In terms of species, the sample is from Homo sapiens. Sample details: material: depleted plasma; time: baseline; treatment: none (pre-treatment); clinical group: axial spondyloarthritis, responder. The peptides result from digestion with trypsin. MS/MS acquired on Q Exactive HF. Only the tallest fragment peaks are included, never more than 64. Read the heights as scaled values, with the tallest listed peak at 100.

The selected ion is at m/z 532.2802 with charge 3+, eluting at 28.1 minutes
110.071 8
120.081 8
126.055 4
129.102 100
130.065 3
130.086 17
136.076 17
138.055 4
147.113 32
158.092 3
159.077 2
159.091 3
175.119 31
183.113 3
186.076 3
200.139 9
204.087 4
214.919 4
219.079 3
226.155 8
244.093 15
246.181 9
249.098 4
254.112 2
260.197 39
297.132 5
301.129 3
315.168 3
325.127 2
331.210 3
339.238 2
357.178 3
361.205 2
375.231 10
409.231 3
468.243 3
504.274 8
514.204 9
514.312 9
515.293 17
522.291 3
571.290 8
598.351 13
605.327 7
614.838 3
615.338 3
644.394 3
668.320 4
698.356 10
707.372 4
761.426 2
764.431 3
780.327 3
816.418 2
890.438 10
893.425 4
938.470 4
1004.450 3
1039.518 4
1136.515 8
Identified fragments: y1 at 147.113; y2 at 260.197; y4 at 522.291; y6 at 764.431; y7 at 938.470; y8 at 1039.518; y11^2 at 698.356; b2 at 200.139; b3 at 315.168; b11^2 at 668.320; y1-H2O at 129.102; y1-NH3 at 130.086; y4-H2O at 504.274; b2-NH3 at 183.113; internal-DQL at 357.178; imm. F at 120.081
Candidate: AKDQLTC(pam)NKFDLK
Match probability: 90%
Runners-up: none close
PTMs: propionamide on C7 | Chemical formula: C69H115N19O22S | Monoisotopic mass: 1593.8185 Da | Mass error: +0.2 ppm | Backbone bonds with an ion: 8 of 12 | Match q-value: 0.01 | From protein: Complement C3 (C3, P01024) | Position in protein: 1352-1364 | Species: Homo sapiens